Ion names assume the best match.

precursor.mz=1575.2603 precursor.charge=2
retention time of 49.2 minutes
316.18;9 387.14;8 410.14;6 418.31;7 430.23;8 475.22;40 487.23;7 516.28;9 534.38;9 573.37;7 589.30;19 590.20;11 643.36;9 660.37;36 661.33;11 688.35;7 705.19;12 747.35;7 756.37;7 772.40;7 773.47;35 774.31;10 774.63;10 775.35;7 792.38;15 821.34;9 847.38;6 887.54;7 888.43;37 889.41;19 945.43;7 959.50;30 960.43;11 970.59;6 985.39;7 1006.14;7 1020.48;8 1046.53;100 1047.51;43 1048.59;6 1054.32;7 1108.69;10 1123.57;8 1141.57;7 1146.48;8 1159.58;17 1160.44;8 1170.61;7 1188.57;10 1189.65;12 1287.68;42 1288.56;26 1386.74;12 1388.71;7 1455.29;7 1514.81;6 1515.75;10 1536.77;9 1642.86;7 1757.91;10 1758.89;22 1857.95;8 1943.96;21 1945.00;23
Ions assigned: 316.18 = b3, 387.14 = b4, 418.31 = y3, 475.22 = y4, 516.28 = b5-H2O, 534.38 = b5, 573.37 = b6-H2O, 589.30 = y5, 643.36 = y6-NH3, 660.37 = y6, 661.33 = y6 isotope, 688.35 = b7-NH3, 705.19 = b7, 756.37 = y7-NH3, 773.47 = y7, 792.38 = b8, 887.54 = b9-H2O, 888.43 = y8, 889.41 = y8 isotope, 959.50 = y9, 960.43 = y9 isotope, 1020.48 = b10, 1046.53 = y10, 1047.51 = y10 isotope, 1141.57 = y11-H2O, 1159.58 = y11, 1160.44 = y11 isotope, 1170.61 = y22-H2O²⁺, 1188.57 = b12-H2O, 1189.65 = b12-NH3, 1287.68 = y12, 1288.56 = y12 isotope, 1386.74 = y13, 1514.81 = y14, 1515.75 = y29-H2O²⁺, 1642.86 = y15, 1757.91 = y16, 1943.96 = y18, 1945.00 = y18 isotope
Peptide call: TVDAFGNSLDSVSVDQQVQISADLANGQDR
Probability correct: 0.99
Also possible: none in contention
Modifications: none | Chemical formula: C130H209N39O52 | Monoisotopic mass: 3148.4909 Da | Error: +4.8 ppm | Backbone bonds with an ion: 21 of 29 | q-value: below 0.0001 | Organism: Nitrosopumilus maritimus | Precursor neutral mass: 3148.506 Da

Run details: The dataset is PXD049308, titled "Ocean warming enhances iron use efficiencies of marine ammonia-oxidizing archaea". The sample was obtained from Nitrosopumilus maritimus SCM1. Recorded for this sample: strain: SCM1; material: whole cells; medium: trace metal clean medium with 1 mM ammonia. Proteins were subjected to digestion with trypsin. Analysis was carried out on Orbitrap Fusion. Fragment m/z values are accurate only to about 0.5.